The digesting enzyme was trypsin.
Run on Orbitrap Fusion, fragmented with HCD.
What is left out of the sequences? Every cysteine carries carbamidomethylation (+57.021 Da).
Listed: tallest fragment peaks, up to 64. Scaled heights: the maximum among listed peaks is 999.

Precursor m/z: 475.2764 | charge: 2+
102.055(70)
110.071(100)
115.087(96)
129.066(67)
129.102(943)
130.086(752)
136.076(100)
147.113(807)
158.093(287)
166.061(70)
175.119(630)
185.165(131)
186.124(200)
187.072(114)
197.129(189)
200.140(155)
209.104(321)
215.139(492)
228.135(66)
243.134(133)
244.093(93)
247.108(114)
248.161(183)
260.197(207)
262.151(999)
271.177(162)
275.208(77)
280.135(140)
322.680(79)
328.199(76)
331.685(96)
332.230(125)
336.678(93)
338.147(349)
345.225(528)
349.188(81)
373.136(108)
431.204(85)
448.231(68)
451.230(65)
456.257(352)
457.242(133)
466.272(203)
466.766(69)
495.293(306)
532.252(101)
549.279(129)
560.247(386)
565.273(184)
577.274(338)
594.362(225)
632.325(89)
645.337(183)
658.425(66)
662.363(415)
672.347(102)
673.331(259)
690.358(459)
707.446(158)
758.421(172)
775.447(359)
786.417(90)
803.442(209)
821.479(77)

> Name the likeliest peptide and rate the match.
QYRELLK [99%]

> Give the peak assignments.
Imm-E 102.055; y1-H2O 129.102; y1-NH3 130.086; Imm-Y 136.076; y1 147.113; y2 260.197; b4-H2O^2+ 280.135; b5-H2O^2+ 336.678; b3-NH3 431.204; b3 448.231; precursor-H2O^2+ 466.272; precursor-NH3^2+ 466.766; a4 549.279; b4-NH3 560.247; b4 577.274; y5 658.425; a5 662.363; b5-H2O 672.347; b5-NH3 673.331; b5 690.358; a6 775.447; b6-NH3 786.417; b6 803.442
Another precursor seems to contribute: AHEINPENEEIK (3+, m/z 474.90): b2 209.104; b3 338.147; b4 451.230; b5 565.273; y5 632.325